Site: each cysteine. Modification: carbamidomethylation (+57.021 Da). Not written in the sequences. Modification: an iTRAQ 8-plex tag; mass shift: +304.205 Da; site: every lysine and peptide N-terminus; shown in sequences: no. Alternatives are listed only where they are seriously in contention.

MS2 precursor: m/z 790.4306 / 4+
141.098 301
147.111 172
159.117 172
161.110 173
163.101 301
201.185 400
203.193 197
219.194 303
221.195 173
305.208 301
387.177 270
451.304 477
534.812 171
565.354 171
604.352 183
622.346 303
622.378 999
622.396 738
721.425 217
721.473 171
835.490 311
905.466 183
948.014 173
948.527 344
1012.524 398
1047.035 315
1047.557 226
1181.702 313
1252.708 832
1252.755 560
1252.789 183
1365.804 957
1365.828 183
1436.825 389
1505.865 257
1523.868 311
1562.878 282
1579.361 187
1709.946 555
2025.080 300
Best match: KSDELALASGEQGESVNNVGNK
Conf.: confident, 99%
Modifications: only the fixed ones
Monoisotopic mass: 3157.6983 Da
Share of listed intensity explained: 39%
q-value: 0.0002
Peak identities:
  534.812 b4++
  565.354 y2+
  622.378 y3+
  835.490 y5+
  948.014 b13++
  1012.524 b14++
  1047.035 b15-H2O++
  1047.557 b15-NH3++
  1181.702 b5+
  1252.755 b6+
  1365.828 b7+
  1505.865 b9-H2O+
  1523.868 b9+
  1562.878 b10-H2O+
  1709.946 b11+

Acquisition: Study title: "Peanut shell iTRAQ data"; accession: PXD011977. Sample from Arachis hypogaea. Recorded for this sample: run type: fraction series; material: shell; extract: high-pH reversed-phase peptide fraction; itraq channels: mixed treatment conditions. The digesting enzyme was trypsin. The peptides were measured on TripleTOF 5600.